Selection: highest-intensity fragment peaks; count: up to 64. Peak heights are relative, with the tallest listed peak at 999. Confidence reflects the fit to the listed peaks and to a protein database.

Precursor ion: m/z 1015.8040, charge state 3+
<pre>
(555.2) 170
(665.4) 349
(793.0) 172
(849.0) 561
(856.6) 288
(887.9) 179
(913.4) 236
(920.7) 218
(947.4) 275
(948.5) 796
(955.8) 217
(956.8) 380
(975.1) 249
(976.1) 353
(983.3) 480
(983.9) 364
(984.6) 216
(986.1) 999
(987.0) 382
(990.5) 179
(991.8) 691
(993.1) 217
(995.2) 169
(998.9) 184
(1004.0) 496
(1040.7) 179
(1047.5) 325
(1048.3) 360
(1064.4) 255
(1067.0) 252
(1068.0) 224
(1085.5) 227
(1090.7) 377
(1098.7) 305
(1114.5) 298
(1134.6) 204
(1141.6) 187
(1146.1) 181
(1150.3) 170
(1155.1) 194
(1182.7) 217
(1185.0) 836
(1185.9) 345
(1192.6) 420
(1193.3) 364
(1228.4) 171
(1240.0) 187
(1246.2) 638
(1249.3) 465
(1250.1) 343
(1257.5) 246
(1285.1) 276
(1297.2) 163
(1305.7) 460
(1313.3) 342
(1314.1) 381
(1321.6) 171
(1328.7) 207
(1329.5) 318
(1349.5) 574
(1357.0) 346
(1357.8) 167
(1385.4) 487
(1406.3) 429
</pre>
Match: SM[+15.9949]LSLESTTLAAQHC[+71.0371]C[+71.0371]YGDN[+0.9840]MQLITR
How sure: uncertain, 45%
Runners-up: SM[+15.9949]LSLESTTLAAQHC[+71.0371]C[+71.0371]YGDNMQ[+0.9840]LITR (outside chance, 20%); SM[+15.9949]LSLESTTLAAQHC[+71.0371]C[+71.0371]YGDNMQLITR at M+1 (outside chance, 15%); anything else (outside chance, 20%)
Precursor neutral mass: 3044.390 Da
Explained peaks (first sequence): 849.0 y13^2; 948.5 y15^2; 983.9 y16^2; 990.5 b17-H2O^2; 1040.7 y17^2; 1048.3 y9; 1085.5 b19^2; 1141.6 y19^2; 1150.3 b11; 1185.0 y20^2; 1249.3 y21^2; 1297.2 y22-H2O^2; 1329.5 b23^2; 1349.5 b13 or y23^2; 1385.4 y11 or b24^2; 1406.3 y24^2

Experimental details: Taxon: Mus musculus. Sample details: material: purified recombinant protein (ISM1-His); genotype: recombinant His-tagged Ism1; method: LC-MS, 6220 time-of-flight. Digest: trypsin. Precursors were fragmented using CID. Low-resolution MS/MS; allow 0.5 m/z on fragment masses.